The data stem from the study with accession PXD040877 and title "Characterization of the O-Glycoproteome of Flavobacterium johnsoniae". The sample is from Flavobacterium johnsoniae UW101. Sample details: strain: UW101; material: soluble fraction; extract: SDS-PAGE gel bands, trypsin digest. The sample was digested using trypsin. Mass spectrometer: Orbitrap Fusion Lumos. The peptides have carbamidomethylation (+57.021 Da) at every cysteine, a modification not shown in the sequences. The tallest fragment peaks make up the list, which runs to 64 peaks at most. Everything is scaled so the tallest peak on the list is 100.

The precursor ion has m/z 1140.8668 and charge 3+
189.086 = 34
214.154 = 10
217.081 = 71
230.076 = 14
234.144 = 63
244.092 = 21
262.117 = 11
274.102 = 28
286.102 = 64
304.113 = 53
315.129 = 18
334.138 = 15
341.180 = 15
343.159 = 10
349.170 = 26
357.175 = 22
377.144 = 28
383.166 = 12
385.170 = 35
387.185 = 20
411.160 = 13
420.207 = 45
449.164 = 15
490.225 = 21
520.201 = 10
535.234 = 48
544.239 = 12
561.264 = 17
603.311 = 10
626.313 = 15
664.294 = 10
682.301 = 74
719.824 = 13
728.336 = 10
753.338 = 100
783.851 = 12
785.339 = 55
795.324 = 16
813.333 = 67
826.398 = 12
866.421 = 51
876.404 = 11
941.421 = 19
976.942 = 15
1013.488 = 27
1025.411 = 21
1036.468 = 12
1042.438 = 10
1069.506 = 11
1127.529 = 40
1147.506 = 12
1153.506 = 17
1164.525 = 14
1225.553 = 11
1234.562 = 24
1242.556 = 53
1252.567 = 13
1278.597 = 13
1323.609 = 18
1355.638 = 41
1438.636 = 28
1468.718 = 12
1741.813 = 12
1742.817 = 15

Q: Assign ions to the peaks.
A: 234.144 = y2 +SK; 349.170 = y3 +D; 420.207 = y4 +A; 535.234 = y5 +D; 682.301 = y6 +F; 753.338 = y7 +A; 866.421 = y8 +L; 1013.488 = y9 +F; 1127.529 = y10 +N; 1242.556 = y11 +D; 1355.638 = y12 +I; 1468.718 = y13 +L; 1741.813 = y16 +SDA; 217.081 = b2 +SE; 304.113 = b3 +S; 813.333 = b8; 1025.411 = b10 +PD; 1153.506 = b11 +K; 1252.567 = b12 +V; 1323.609 = b13 +A; 1438.636 = b14 +D; 719.824 = b14^2; 783.851 = b15^2 +Q; 941.421 = b18^2 +ISD; 976.942 = b19^2 +A; 664.294 = y6-H2O; 286.102 = b3-H2O; 385.170 = b4-H2O; 795.324 = b8-H2O; 1234.562 = b12-H2O; 189.086 = a2; 785.339 = a8; 230.076 = DN internal; 244.092 = DQ internal; 262.117 = NF internal; 274.102 = SEG internal; 315.129 = ADQ internal; 334.138 = AFD internal; 341.180 = PDK internal; 343.159 = IDN internal; 357.175 = DQI internal; 377.144 = DNF internal; 387.185 = ISDA internal; 411.160 = SEGH internal; 449.164 = FDAD internal; 490.225 = IDNF internal; 626.313 = PDKVAD internal; 1742.817 = y16 13C

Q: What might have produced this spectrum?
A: {"SESVSEGHPDKVADQISDALIDNFLAFDADSK": "very high"}

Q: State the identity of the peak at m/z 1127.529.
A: The m/z 1127.529 peak is y10, meaning the last 10 residues (NFLAFDADSK), charge 1+.

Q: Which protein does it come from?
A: S-adenosylmethionine synthase (metK, A5FJU1), residues 7 to 38.